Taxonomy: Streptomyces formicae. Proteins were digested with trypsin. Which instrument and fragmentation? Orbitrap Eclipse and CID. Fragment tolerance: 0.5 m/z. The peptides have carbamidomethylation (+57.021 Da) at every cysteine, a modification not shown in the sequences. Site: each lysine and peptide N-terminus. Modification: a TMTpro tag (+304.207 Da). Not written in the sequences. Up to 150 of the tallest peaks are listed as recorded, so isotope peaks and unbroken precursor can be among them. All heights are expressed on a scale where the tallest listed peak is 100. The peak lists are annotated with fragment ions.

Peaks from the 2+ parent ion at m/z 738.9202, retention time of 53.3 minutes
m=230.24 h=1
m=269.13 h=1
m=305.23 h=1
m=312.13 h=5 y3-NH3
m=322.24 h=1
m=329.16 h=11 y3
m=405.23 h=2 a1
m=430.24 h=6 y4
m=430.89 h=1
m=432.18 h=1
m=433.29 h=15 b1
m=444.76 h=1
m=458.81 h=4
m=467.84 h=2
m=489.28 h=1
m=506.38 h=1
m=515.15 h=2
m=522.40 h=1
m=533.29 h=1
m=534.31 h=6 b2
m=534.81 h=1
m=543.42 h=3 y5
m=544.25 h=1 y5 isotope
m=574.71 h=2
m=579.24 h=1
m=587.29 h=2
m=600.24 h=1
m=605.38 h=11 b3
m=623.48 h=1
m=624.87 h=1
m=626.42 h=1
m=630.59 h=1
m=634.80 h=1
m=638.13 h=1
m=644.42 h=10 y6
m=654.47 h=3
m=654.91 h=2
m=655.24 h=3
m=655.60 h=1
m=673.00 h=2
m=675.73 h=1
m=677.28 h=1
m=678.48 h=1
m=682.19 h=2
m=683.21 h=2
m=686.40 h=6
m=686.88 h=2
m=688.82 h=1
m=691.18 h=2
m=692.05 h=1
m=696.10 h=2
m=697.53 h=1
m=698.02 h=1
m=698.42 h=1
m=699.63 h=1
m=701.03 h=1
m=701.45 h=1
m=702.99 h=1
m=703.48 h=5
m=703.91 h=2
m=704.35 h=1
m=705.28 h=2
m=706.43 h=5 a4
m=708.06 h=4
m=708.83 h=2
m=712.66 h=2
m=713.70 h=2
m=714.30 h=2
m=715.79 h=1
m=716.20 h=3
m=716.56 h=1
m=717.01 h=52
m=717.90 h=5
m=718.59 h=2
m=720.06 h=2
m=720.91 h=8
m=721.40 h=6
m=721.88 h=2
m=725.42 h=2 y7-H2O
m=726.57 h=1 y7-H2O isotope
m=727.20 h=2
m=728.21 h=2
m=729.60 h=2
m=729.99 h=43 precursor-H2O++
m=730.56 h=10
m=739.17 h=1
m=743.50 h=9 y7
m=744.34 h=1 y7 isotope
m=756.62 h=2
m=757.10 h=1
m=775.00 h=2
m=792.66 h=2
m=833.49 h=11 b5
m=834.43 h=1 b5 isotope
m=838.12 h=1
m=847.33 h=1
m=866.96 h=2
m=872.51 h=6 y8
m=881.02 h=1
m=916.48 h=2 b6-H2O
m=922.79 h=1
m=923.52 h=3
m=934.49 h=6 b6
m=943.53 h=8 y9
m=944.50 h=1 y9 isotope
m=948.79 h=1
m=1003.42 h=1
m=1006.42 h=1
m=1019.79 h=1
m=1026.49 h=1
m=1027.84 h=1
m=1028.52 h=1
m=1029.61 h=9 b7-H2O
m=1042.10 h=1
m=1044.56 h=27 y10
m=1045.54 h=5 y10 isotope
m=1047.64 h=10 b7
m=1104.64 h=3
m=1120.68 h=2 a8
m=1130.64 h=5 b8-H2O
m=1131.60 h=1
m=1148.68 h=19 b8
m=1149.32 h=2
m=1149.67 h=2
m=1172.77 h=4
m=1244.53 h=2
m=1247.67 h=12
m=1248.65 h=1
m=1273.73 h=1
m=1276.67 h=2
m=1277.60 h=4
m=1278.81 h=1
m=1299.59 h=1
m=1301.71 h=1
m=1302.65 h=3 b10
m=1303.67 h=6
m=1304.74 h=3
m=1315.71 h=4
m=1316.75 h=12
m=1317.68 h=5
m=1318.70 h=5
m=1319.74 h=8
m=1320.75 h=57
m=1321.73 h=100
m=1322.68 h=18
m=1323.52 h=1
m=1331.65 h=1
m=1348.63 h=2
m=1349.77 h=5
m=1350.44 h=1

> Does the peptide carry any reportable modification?
Negative.

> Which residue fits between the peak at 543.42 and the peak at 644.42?
The separation is 101.00, consistent with threonine (T) at residue mass 101.05.

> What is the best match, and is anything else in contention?
QTAEVTLTPGR [near certain, 99%]